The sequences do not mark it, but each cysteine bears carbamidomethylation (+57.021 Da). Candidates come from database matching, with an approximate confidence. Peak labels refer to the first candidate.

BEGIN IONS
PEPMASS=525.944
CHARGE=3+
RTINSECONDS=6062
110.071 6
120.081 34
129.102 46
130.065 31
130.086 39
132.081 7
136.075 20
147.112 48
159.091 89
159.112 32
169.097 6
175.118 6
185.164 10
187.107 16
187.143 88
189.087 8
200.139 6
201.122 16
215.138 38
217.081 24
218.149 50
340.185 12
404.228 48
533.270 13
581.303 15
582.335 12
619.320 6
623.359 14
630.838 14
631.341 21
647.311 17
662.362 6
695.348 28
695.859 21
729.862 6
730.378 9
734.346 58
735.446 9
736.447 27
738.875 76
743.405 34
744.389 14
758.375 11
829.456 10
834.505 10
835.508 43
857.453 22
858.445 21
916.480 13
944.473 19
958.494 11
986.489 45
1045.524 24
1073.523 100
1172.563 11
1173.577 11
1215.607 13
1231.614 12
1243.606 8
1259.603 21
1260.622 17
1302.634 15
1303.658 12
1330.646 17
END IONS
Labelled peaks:
ion	m/z
immonium F	120.081
y(1)-H2O	129.102
y(1)-NH3	130.086
y(1)	147.112
immonium W	159.091
a(2)	159.112
b(2)-H2O	169.097
b(2)	187.107
y(2)-H2O	200.139
y(2)-NH3	201.122
y(2)	218.149
PLE internal	340.185
y(3)	404.228
y(4)	533.270
y(9)++	581.303
y(10)++	630.838
y(10)++ 13C	631.341
y(12)++	738.875
y(6)	743.405
Sequence: VSEVFRDPLEWAK
Certainty: almost certain
Competing matches: none in contention
Chemical formula: C73H110N18O21
Theoretical neutral mass: 1574.8093 Da
Cleavages seen: 9 of 12
Protein match: Alpha-1,4 glucan phosphorylase (MEDL_3812, A0A8S3PZL0)
Location: 778-790
Taxon: Mytilus edulis
Neutral mass: 1574.810 Da

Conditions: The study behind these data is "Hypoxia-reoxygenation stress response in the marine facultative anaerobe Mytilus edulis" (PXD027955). The sample was sourced from Mytilus edulis. Conditions of this sample: material: digestive gland mitochondria; extract: phosphoprotein enrichment; treatment: hypoxia-reoxygenation (10 min anoxia, 15 min reoxygenation). The peptides result from digestion with trypsin. For these measurements the instrument was Q Exactive.